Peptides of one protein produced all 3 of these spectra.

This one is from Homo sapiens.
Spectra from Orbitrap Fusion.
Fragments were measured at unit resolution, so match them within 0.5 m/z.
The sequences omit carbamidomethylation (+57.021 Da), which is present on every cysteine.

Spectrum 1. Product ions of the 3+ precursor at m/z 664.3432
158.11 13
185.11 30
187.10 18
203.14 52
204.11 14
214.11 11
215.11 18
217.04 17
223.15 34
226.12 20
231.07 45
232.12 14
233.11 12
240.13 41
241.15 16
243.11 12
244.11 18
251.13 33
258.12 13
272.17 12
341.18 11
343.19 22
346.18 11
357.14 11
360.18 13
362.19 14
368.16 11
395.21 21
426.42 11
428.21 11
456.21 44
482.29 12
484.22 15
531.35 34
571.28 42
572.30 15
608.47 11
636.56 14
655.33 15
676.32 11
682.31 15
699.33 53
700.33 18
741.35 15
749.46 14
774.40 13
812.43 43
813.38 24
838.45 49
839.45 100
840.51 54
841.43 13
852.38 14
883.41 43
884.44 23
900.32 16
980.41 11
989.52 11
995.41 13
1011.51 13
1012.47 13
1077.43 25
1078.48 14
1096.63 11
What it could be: {"LTK(+8.01)EDEQQQALQDIASR(+10.01)": "very strong"}
Ions assigned:
ion	m/z
y6	699.33
y4	456.21
y7	812.43
y8	883.41
y5	571.28
y1	185.11
y7 isotope	813.38
y8 isotope	884.44
y3	343.19
b2	215.11
a2	187.10
y6 isotope	700.33
y5 isotope	572.30
y6-NH3	682.31
b7	852.38
y9	1011.51
y2	272.17
b8	980.41

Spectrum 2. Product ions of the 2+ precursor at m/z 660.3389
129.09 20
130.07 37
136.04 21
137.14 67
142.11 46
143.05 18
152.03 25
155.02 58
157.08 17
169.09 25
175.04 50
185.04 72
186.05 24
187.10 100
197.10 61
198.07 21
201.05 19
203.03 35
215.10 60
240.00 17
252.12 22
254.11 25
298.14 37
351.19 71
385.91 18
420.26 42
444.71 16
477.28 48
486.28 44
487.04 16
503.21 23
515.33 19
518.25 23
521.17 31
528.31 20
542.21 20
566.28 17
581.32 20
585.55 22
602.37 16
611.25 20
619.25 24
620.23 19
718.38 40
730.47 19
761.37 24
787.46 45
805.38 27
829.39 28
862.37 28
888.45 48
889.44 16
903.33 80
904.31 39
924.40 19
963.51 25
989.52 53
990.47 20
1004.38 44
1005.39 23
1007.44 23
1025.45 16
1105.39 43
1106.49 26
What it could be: {"LTTTGQVTS(+79.97)PVK(+8.01)": "very strong"}
Ions assigned:
ion	m/z
a2	187.10
y8	903.33
y3	351.19
b2-H2O	197.10
b2	215.10
y1	155.02
y9	1004.38
y10	1105.39
y4-H3PO4	420.26
y6	718.38
y8 isotope	904.31
b3-H2O	298.14
y5-H3PO4	521.17
y8-H3PO4	805.38
y10 isotope	1106.49
y2	254.11
y5	619.25
y9 isotope	1005.39
y10-H3PO4	1007.44
y4	518.25
precursor-H3PO4++	611.25

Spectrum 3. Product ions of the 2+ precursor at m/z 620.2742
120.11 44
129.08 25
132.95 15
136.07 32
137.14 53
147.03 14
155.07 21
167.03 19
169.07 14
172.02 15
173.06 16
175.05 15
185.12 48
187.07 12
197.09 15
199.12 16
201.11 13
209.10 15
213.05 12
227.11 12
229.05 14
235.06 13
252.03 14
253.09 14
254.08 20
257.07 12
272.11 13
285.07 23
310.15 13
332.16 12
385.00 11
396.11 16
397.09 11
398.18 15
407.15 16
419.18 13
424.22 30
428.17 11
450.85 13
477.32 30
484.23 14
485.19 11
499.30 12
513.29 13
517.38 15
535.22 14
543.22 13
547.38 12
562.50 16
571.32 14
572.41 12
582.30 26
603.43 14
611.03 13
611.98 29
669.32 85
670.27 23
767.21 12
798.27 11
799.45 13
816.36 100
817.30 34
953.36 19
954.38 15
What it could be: {"NGDHFSYFSR(+10.01)": "very strong"}
Ions assigned:
ion	m/z
y6	816.36
y5	669.32
y1	185.12
imm F	120.11
y6 isotope	817.30
imm Y	136.07
y7++	477.32
b4	424.22
y4	582.30
y5 isotope	670.27
b2-NH3	155.07
y7	953.36
a4	396.11
b4-NH3	407.15
b2	172.02
b5	571.32
y3	419.18
y2	272.11

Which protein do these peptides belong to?
DNA ligase 3 (LIG3, P49916).

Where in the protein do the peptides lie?
LTTTGQVTSPVK (202-213), LTKEDEQQQALQDIASR (387-403), NGDHFSYFSR (519-528).

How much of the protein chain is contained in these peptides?
They cover 4% of the protein, 39 of its 1009 residues.